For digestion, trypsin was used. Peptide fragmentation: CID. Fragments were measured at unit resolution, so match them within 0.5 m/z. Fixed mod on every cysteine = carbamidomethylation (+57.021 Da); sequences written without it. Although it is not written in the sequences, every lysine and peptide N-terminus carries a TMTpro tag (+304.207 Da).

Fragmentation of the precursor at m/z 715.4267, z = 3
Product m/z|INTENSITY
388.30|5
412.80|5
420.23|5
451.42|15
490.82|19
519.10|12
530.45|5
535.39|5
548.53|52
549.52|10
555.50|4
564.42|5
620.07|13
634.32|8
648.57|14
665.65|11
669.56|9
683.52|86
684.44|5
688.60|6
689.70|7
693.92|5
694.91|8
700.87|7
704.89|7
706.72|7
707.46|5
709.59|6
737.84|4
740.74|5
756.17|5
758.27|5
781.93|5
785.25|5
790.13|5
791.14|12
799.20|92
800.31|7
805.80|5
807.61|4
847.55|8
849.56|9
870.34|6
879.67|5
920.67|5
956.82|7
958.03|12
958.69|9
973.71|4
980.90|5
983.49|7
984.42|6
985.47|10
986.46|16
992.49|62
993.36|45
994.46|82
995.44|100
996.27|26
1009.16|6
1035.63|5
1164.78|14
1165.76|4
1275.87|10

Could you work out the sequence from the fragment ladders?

From precursor m/z 715.4267 and charge 3+, the neutral mass comes to 2143.258 Da.

y-ion ladder, read starting at the C-terminus, from H2O plus a proton (19.018):
y1 451.42: +432.40 = K(+304.21)
y2 548.53: +97.11 = P
y3 980.90: +432.37 = K(+304.21)
From the final y ion to the whole peptide (MH+): 1163.37 = an unassigned stretch

b series, read from the N-terminus, starting from a proton (1.007):
b2 535.39: +534.38 = maybe D + D, or E + T, or M + V, after taking off the terminal +304.21; order not shown
b3 634.32: +98.93 = V
b5 849.56: +215.24 = maybe N + T, or Q + S; order not shown
b6 1035.63: +186.07 = W
b7 1164.78: +129.15 = E
Beyond the last b ion, up to the whole peptide (MH+, less water): 961.47 = an unassigned stretch

Combined: (534.38 Da)V(215.24 Da)WEKPK. These steps give only the mass of each gap.

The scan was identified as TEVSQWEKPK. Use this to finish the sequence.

The gap of 534.38 is [TMTpro]-TE, calculated 534.297.
The gap of 215.24 is SQ, calculated 215.091.
Its calculated mass is 2143.246 Da, and the precursor gives 2143.258.

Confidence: secure
Fragment matches: b8++ (799.20), y2 (548.53), y3++ (490.82), y1 (451.42), y5++ (648.57), b7 (1164.78), y2 13C (549.52), b5 (849.56), b3 (634.32), b9++ (847.55), y9++ (870.34), b2 (535.39), b6 (1035.63), y2-H2O (530.45), y7++ (756.17), y8++ (805.80), y3 (980.90), b7 13C (1165.76), y4++ (555.50)